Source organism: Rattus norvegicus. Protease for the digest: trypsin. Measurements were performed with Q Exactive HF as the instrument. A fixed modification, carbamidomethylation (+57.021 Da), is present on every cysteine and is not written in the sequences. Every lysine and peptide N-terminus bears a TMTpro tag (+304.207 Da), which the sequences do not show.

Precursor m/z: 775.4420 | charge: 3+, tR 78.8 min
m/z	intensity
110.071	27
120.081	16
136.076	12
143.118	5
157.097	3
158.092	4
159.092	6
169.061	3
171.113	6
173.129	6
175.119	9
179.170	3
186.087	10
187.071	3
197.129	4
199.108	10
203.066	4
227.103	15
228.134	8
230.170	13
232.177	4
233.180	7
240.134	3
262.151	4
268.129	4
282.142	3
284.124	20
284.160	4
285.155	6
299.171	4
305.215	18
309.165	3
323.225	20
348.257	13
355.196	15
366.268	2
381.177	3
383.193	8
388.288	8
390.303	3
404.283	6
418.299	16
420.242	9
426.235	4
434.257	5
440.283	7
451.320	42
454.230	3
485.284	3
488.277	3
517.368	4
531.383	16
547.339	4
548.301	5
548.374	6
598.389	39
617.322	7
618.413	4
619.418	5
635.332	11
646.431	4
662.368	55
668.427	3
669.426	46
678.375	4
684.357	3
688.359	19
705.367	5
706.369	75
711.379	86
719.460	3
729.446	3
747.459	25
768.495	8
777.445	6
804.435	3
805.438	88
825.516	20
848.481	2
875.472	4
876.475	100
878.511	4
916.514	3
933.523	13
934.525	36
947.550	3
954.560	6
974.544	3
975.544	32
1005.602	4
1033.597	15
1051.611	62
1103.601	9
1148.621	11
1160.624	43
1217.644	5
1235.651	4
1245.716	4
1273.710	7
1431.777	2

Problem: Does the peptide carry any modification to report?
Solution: Nope.

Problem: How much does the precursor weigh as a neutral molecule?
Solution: Neutral mass = 3 × (m/z − 1.00728) = 2323.304 Da.

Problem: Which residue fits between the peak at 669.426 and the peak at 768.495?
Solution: Peak-to-peak difference 99.069; matches valine (V), residue mass 99.068.

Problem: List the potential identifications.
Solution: DQSAVAVQGLPEGVAFK
Match probability: 99%
Runners-up: none close

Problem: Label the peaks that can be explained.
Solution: {"451.320": "y1+", "598.389": "y2+", "669.426": "y3+", "768.495": "y4+", "825.516": "y5+", "954.560": "y6+", "1051.611": "y7+", "420.242": "b1+", "548.301": "b2+", "635.332": "b3+", "706.369": "b4+", "805.438": "b5+", "876.475": "b6+", "975.544": "b7+", "1103.601": "b8+", "1160.624": "b9+", "1273.710": "b10+", "1033.597": "y7-H2O+", "617.322": "b3-H2O+", "688.359": "b4-H2O+", "678.375": "a4+", "777.445": "a5+", "848.481": "a6+", "947.550": "a7+", "1245.716": "a10+", "143.118": "int AV-CO", "157.097": "int GV", "158.092": "int QG-CO", "169.061": "int EG-H2O", "171.113": "int AV", "186.087": "int QG", "187.071": "int EG", "199.108": "int PE-CO", "227.103": "int PE", "228.134": "int VQ", "284.124": "int PEG", "285.155": "int VQG", "299.171": "int AVQ", "383.193": "int PEGV", "454.230": "int PEGVA", "120.081": "immonium F", "305.215": "cleaved tag"}